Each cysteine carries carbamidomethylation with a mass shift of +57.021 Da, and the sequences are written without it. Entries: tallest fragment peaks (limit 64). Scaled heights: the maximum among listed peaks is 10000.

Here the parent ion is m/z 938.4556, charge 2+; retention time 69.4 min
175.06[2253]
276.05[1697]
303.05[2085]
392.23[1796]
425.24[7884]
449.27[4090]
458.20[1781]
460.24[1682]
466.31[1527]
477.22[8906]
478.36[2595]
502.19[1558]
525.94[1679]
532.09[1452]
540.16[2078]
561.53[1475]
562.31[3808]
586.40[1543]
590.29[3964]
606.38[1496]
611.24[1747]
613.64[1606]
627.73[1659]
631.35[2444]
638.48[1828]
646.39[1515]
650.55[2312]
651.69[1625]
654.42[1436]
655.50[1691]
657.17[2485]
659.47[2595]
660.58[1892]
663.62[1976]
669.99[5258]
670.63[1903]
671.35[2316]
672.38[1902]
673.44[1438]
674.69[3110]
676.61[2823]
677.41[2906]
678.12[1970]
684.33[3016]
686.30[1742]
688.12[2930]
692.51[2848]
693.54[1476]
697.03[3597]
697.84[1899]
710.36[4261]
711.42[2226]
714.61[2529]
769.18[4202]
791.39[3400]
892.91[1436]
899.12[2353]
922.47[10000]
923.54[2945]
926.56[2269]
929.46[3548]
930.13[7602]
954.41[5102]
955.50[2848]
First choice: [-17.0265]-QLDHLSNYPDVADHLR, confident
Chemical formula: C82H122N24O27
Ions assigned: 175.06 -> y1 | 425.24 -> y3 | 540.16 -> y4 | 611.24 -> y5 | 710.36 -> y6 | 922.47 -> y8 | 769.18 -> y13^2 | 477.22 -> b4 | 590.29 -> b5 | 677.41 -> b6 | 791.39 -> b7 | 954.41 -> b8 | 460.24 -> b4-NH3 | 562.31 -> a5 | 929.46 -> precursor-H2O^2 | 478.36 -> b4 M+1 | 711.42 -> y6 M+1 | 923.54 -> y8 M+1 | 955.50 -> b8 M+1

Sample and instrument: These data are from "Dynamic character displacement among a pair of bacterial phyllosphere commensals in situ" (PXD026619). The study's record names Rhizobium sp. Leaf68 and Sphingomonas sp. Leaf257. The sample was digested using trypsin. Spectra were recorded on Orbitrap Fusion using HCD fragmentation. Expect fragment mass errors of up to 0.5 m/z.